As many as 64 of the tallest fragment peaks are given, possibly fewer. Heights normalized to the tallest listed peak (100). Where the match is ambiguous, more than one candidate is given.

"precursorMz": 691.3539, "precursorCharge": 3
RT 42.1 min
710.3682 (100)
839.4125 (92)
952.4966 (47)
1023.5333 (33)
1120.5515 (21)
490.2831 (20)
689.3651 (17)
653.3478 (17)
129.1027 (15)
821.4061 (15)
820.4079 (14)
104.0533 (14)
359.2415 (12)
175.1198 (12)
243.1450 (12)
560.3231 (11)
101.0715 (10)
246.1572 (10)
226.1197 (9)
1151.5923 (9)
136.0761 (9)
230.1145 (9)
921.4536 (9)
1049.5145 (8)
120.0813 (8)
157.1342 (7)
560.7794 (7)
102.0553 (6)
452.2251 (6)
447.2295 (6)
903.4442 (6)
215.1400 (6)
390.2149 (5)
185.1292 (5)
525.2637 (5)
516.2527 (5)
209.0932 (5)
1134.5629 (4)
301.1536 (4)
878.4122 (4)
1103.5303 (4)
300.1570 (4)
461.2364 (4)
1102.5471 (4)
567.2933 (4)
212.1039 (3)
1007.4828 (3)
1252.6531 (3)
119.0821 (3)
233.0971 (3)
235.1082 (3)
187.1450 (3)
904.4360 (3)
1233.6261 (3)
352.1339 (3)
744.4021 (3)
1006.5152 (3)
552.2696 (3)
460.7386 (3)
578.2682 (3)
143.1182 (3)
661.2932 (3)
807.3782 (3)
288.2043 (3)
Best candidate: NKFGIEMTQALEGYMLAR
Match probability: 0.98
PTMs: none; Chemical formula: C91H146N24O27S2; Theoretical neutral mass: 2071.0231 Da; Precursor mass error: +8.1 ppm; Bonds covered: 15 of 17; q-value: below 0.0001; Protein match: Diaminopimelate decarboxylase (lysA-1, Q72BI9); Measured neutral mass: 2071.040 Da; Residues whose order the peaks leave open: N1-K2, G4-I5
Assigned peaks:
m/z 101.0715: imm(Q)
m/z 102.0553: imm(E)
m/z 104.0533: imm(M)
m/z 120.0813: imm(F)
m/z 136.0761: imm(Y)
m/z 157.1342: internal-AL-28
m/z 175.1198: y1
m/z 185.1292: internal-AL
m/z 212.1039: internal-TQ-18
m/z 226.1197: b2-17
m/z 230.1145: internal-TQ
m/z 233.0971: internal-MT
m/z 243.1450: b2
m/z 246.1572: y2
m/z 300.1570: internal-GIE
m/z 301.1536: internal-TQA
m/z 352.1339: internal-GYM
m/z 359.2415: y3
m/z 390.2149: b3
m/z 447.2295: internal-FGIE
m/z 452.2251: b8-18^2
m/z 490.2831: y4
m/z 516.2527: b9-18^2
m/z 525.2637: b9^2
m/z 552.2696: b10-17^2
m/z 560.3231: b5
m/z 560.7794: b10^2
m/z 567.2933: y10-18^2
m/z 653.3478: y5
m/z 689.3651: b6
m/z 710.3682: y6
m/z 820.4079: b7
m/z 821.4061: y7-18
m/z 839.4125: y7
m/z 903.4442: b8-18
m/z 904.4360: b8-17
m/z 921.4536: b8
m/z 952.4966: y8
m/z 1006.5152: y9-17
m/z 1023.5333: y9
m/z 1049.5145: b9
m/z 1102.5471: b10-18
m/z 1103.5303: b10-17
m/z 1120.5515: b10
m/z 1134.5629: y10-17
m/z 1151.5923: y10
m/z 1233.6261: b11

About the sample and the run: Species listed for the study: Nitratidesulfovibrio vulgaris str. Hildenborough and Methanococcus maripaludis S2. Sample conditions: material: whole cells; medium: CCMA medium, anaerobic, 37 °C; time: stationary phase. Protease used: trypsin. MS2 spectra: HCD, acquired on Orbitrap Exploris 480.